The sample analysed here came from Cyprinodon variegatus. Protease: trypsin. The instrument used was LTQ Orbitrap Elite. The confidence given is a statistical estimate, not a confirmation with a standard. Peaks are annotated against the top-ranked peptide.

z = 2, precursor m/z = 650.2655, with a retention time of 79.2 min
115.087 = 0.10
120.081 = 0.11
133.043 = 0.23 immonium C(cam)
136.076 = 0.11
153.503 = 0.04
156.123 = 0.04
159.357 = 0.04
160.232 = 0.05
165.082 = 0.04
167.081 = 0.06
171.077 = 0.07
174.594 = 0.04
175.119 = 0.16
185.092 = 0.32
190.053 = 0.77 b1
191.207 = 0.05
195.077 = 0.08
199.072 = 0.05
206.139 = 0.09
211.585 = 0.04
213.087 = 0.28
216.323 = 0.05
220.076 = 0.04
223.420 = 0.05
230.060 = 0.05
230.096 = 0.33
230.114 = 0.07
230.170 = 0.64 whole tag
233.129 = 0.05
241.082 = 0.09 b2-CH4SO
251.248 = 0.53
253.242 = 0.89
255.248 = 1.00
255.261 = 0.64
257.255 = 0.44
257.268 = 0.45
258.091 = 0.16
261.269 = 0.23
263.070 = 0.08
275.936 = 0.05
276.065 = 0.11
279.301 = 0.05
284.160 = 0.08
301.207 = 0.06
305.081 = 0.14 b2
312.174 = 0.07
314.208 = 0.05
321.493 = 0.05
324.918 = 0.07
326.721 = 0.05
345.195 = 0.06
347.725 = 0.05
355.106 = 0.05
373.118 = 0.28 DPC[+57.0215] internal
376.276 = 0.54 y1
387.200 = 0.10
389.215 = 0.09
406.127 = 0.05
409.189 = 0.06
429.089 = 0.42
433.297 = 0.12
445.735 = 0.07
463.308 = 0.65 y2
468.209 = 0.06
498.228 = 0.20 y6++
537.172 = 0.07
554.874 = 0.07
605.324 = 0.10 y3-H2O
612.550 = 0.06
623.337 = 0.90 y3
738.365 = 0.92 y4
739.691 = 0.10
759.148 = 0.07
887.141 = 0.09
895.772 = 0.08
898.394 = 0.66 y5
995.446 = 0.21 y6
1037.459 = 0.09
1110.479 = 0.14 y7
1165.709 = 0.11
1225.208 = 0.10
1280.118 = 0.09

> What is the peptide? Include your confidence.
[+42.0106]-M[+15.9949]DPC[+57.0215]DC[+57.0215]SK[+229.1629]
Estimated confidence: 99%

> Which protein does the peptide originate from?
Metallothionein (A0A3Q2FS41), residues 1 to 8.